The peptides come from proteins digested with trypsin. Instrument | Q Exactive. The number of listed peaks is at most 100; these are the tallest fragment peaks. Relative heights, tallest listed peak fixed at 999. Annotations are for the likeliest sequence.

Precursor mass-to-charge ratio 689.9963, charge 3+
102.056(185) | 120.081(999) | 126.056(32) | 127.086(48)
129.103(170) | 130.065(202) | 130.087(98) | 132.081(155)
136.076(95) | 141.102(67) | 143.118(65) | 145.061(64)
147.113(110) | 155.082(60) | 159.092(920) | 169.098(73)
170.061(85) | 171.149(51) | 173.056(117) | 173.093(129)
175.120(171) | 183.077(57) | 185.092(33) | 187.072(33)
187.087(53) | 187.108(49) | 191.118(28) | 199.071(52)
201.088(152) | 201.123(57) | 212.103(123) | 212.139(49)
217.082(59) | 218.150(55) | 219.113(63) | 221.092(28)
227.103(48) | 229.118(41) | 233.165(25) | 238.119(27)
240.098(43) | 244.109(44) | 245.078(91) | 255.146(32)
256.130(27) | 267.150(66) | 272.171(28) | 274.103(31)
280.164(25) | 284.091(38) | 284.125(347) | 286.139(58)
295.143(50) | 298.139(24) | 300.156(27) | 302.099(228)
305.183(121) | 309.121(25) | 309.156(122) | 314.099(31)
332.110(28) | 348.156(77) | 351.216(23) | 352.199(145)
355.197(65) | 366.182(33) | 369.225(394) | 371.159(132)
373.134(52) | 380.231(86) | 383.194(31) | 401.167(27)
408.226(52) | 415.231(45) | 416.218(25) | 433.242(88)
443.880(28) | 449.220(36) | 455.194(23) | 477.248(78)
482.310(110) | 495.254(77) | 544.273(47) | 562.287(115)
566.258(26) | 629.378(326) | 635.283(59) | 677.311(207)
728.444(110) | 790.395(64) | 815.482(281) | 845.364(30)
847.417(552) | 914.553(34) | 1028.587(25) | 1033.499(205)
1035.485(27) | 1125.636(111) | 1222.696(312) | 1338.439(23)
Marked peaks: [(147.113, "y1 +K"), (218.150, "y2 +A"), (305.183, "y3 +S"), (433.242, "y4 +Q"), (562.287, "y5 +E"), (677.311, "y6 +D"), (790.395, "y7 +I"), (847.417, "y8 +G"), (1033.499, "y9 +W"), (201.088, "b2 +EA"), (348.156, "b3 +F"), (566.258, "b5 +FA"), (1035.485, "b10"), (129.103, "y1-H2O"), (130.087, "y1-NH3"), (201.123, "y2-NH3"), (415.231, "y4-H2O"), (416.218, "y4-NH3"), (544.273, "y5-H2O"), (183.077, "b2-H2O"), (635.283, "b6-H2O"), (102.056, "a1"), (173.093, "a2"), (141.102, "PA-CO internal"), (169.098, "PA internal"), (185.092, "SP internal"), (187.072, "AD internal"), (191.118, "AF-CO internal"), (217.082, "DE-CO internal"), (219.113, "AF internal"), (229.118, "ID internal"), (238.119, "ASP-H2O internal"), (244.109, "WG internal"), (245.078, "DE internal"), (256.130, "ASP internal"), (267.150, "FF-CO internal"), (284.125, "PAD internal"), (286.139, "ADV internal"), (295.143, "FF internal"), (366.182, "AFF internal"), (371.159, "SPAD internal"), (373.134, "DEQ internal"), (383.194, "PADV internal"), (120.081, "imm F"), (159.092, "imm W")]
Leading candidate: EAFFASPADVWGIDEQSAK [99%]
Precursor mass error: +4.1 ppm | Intensity explained: 56% | Backbone bonds with an ion: 12 of 18 | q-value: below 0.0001 | Precursor neutral mass: 2066.967 Da | Residues the ladder does not order: E1-A2, F4-A5, S6-V10